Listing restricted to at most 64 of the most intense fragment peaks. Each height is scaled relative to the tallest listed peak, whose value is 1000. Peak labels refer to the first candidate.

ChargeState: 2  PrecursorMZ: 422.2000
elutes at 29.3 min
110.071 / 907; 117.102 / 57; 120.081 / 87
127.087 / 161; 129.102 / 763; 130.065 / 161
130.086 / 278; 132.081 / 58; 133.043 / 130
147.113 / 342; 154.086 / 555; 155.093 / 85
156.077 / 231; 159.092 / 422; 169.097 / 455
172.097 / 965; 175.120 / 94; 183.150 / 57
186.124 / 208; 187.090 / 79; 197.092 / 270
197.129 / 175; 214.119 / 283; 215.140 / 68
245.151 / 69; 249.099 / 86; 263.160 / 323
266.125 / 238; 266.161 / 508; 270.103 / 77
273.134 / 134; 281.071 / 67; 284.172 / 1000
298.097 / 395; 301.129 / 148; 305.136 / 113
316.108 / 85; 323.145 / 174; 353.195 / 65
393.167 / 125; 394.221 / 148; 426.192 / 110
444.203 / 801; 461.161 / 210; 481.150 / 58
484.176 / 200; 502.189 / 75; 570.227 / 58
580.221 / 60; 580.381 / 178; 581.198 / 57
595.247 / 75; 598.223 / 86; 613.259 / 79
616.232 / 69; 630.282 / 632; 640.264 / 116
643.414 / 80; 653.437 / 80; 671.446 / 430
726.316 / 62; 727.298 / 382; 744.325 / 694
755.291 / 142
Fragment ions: 110.07 -> immonium H, 129.10 -> y1-H2O, 130.09 -> y1-NH3, 133.04 -> immonium C(cam), 147.11 -> y1, 159.09 -> immonium W, 186.12 -> a2, 197.09 -> b2-NH3, 214.12 -> b2, 266.16 -> y2-H2O, 270.10 -> internal C[+57.0215]H-CO, 273.13 -> internal NW-CO, 284.17 -> y2, 298.10 -> internal C[+57.0215]H, 301.13 -> internal NW, 426.19 -> y3-H2O, 444.20 -> y3, 461.16 -> internal NWC[+57.0215], 484.18 -> internal WC[+57.0215]H, 598.22 -> internal NWC[+57.0215]H, 613.26 -> y4-NH3, 630.28 -> y4, 727.30 -> y5-NH3, 744.33 -> y5
Proposed peptide: VNWC[+57.0215]HK (99%)
Monoisotopic mass: 842.3857 Da | Error: -0.4 ppm | Share of listed intensity explained: 59% | Stretches of unproven order: none

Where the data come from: In terms of species, the sample is from Homo sapiens. The sample: clinical group: histologically normal; time: adult; material: heart; extract: basic reversed-phase peptide fractionation; method: basic reversed-phase fractionation, LTQ Orbitrap Elite; fraction: 17. The protein sample was treated with trypsin for digestion. Fragmentation by HCD.